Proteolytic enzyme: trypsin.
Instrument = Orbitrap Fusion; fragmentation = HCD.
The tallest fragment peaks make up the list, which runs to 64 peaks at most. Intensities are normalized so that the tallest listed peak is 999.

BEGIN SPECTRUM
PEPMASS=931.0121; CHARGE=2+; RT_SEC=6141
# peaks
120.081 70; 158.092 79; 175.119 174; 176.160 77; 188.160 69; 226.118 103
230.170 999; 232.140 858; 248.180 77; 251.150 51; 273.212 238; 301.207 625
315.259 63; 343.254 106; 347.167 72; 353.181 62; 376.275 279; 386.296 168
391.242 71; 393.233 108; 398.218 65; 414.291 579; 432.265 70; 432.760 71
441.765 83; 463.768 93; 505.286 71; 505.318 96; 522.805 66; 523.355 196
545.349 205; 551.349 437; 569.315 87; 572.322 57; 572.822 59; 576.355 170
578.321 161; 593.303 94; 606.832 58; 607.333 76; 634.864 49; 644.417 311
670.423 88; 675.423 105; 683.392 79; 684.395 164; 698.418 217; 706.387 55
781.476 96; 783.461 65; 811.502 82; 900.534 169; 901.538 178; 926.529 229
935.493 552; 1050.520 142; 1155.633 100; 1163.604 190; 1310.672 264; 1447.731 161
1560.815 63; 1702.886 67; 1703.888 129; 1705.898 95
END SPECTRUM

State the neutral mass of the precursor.
1860.010 Da, calculated as (m/z − 1.00728) × 2.

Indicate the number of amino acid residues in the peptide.
A total of 14 residues.

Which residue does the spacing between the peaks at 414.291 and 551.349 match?
It works out to 137.058, which fits histidine (H) (residue mass 137.059).

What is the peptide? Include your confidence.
{"(+229.16)-ALHFLDTQIFVDGR": 0.99}

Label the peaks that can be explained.
cleaved tag 230.170; y2 232.140; b1 301.207; b2 414.291; y8 935.493; b3 551.349; y11 1310.672; a1 273.212; b6 926.529; b4 698.418; a3 523.355; y10 1163.604; y1 175.119; a2 386.296; b8++ 578.321; y12 1447.731; y9 1050.520; b8 1155.633; y5 593.303; a4 670.423; b8-H2O++ 569.315; b5 811.502; y1-NH3 158.092; y3 347.167; b7-H2O++ 505.286; immonium F 120.081; int(LHF) 398.218; y13 1560.815; y6 706.387; int(LH) 251.150; b9++ 634.864